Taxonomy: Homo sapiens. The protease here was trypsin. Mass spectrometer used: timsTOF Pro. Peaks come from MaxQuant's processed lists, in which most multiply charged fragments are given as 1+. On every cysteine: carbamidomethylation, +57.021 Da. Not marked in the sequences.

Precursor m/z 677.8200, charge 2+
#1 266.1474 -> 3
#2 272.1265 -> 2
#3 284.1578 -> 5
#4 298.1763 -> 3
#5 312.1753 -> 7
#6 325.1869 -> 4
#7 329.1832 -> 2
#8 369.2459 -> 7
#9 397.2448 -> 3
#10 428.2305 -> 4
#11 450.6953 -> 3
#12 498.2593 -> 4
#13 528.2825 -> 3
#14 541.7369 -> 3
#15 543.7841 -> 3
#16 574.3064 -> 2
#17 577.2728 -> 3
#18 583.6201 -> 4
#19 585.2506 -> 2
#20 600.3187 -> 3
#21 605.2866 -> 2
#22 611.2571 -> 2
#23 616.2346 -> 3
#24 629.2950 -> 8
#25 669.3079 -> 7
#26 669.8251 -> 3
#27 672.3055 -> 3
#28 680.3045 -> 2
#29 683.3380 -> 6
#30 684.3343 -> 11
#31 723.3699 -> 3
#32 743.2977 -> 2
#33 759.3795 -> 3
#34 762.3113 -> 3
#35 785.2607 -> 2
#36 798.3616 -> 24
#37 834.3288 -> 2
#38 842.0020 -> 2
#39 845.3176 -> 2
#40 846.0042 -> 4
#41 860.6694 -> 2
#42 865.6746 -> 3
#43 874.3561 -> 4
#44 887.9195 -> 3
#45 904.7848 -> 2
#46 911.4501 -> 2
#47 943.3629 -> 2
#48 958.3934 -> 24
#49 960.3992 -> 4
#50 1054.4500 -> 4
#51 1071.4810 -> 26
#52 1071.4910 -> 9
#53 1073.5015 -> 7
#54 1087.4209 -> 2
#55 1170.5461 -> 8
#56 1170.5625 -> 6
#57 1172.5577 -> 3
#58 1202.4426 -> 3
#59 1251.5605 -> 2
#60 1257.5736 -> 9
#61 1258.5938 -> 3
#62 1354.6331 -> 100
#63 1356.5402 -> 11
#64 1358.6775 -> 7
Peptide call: PSVLCDGQWHR (99%)
Modifications: only the fixed ones | Elemental formula: C58H87N19O17S | Calculated monoisotopic mass: 1353.6248 Da | Matched intensity: 59% | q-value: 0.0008 | Protein: Laminin subunit alpha-5 (LAMA5, O15230) | Position in protein: 3597-3607 | Protein's organism: Homo sapiens | Neutral mass: 1353.625 Da
Identified fragments:
#1 266.1474 -> 3 b3-H2O
#2 272.1265 -> 2 ?
#3 284.1578 -> 5 b3
#4 298.1763 -> 3 ?
#5 312.1753 -> 7 y2
#6 325.1869 -> 4 ?
#7 329.1832 -> 2 ?
#8 369.2459 -> 7 ?
#9 397.2448 -> 3 b4
#10 428.2305 -> 4 ?
#11 450.6953 -> 3 ?
#12 498.2593 -> 4 y3
#13 528.2825 -> 3 ?
#14 541.7369 -> 3 ?
#15 543.7841 -> 3 ?
#16 574.3064 -> 2 ?
#17 577.2728 -> 3 y9-NH3^2
#18 583.6201 -> 4 ?
#19 585.2506 -> 2 ?
#20 600.3187 -> 3 ?
#21 605.2866 -> 2 ?
#22 611.2571 -> 2 ?
#23 616.2346 -> 3 ?
#24 629.2950 -> 8 y10^2
#25 669.3079 -> 7 precursor-NH3^2
#26 669.8251 -> 3 ?
#27 672.3055 -> 3 b6
#28 680.3045 -> 2 ?
#29 683.3380 -> 6 y5
#30 684.3343 -> 11 ?
#31 723.3699 -> 3 ?
#32 743.2977 -> 2 ?
#33 759.3795 -> 3 ?
#34 762.3113 -> 3 ?
#35 785.2607 -> 2 ?
#36 798.3616 -> 24 y6
#37 834.3288 -> 2 ?
#38 842.0020 -> 2 ?
#39 845.3176 -> 2 ?
#40 846.0042 -> 4 ?
#41 860.6694 -> 2 ?
#42 865.6746 -> 3 ?
#43 874.3561 -> 4 ?
#44 887.9195 -> 3 ?
#45 904.7848 -> 2 ?
#46 911.4501 -> 2 ?
#47 943.3629 -> 2 ?
#48 958.3934 -> 24 y7
#49 960.3992 -> 4 ?
#50 1054.4500 -> 4 y8-NH3
#51 1071.4810 -> 26 y8
#52 1071.4910 -> 9 ?
#53 1073.5015 -> 7 ?
#54 1087.4209 -> 2 ?
#55 1170.5461 -> 8 y9
#56 1170.5625 -> 6 ?
#57 1172.5577 -> 3 ?
#58 1202.4426 -> 3 ?
#59 1251.5605 -> 2 ?
#60 1257.5736 -> 9 y10
#61 1258.5938 -> 3 ?
#62 1354.6331 -> 100 precursor
#63 1356.5402 -> 11 ?
#64 1358.6775 -> 7 ?